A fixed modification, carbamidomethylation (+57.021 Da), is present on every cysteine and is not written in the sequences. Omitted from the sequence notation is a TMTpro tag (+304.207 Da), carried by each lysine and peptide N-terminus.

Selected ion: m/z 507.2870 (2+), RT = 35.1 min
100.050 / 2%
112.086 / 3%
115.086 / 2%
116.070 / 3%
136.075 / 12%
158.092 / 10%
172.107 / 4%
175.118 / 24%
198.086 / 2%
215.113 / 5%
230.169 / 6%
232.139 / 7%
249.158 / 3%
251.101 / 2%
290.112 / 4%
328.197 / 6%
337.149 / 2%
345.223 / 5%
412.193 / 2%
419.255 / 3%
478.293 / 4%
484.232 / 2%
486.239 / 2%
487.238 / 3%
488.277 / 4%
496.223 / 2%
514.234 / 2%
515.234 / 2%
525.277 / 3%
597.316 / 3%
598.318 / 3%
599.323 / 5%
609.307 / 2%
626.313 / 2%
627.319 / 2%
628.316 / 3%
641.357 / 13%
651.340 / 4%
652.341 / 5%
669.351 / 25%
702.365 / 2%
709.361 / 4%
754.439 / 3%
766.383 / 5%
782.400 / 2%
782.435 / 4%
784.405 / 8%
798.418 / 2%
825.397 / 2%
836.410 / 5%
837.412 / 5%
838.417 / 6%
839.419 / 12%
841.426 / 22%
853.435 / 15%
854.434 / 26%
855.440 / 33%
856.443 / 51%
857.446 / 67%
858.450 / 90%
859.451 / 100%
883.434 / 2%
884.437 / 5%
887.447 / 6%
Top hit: GGSYLGR, very high
PTMs: only the fixed ones | Calculated monoisotopic mass: 1012.5626 Da | Mass error: -3.1 ppm | Share of listed intensity explained: 20% | Bond coverage: 5 of 6 | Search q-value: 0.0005 | From protein: Sulfhydryl oxidase 1 (QSOX1, O00391) | Protein positions: 195-201 | Neutral mass: 1012.559 Da | Order not shown by the fragments: S3-Y4
Matched peaks: y1 175.118, y2 232.139, y3 345.223, y6 652.341, b2 419.255, b4 669.351, b5 782.435, y1-NH3 158.092, y2-NH3 215.113, y3-NH3 328.197, b3-H2O 488.277, b4-H2O 651.340, a3 478.293, a4 641.357, a5 754.439, imm(R-NH3) 112.086, imm(Y) 136.075

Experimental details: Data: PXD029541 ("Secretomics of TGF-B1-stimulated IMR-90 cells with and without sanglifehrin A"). The sample was taken from Homo sapiens. Conditioned medium (secretome) of IMR-90 fibroblasts; trypsin digestion, TMT labelling, pooling and fractionation; LC-MS/MS on an Orbitrap Fusion Lumos. Sample details: strain: IMR-90; material: lung fibroblast culture supernatant (secretome); method: TMT multiplexed, Orbitrap Fusion Lumos; extract: tryptic peptides. Protein digestion was performed with trypsin.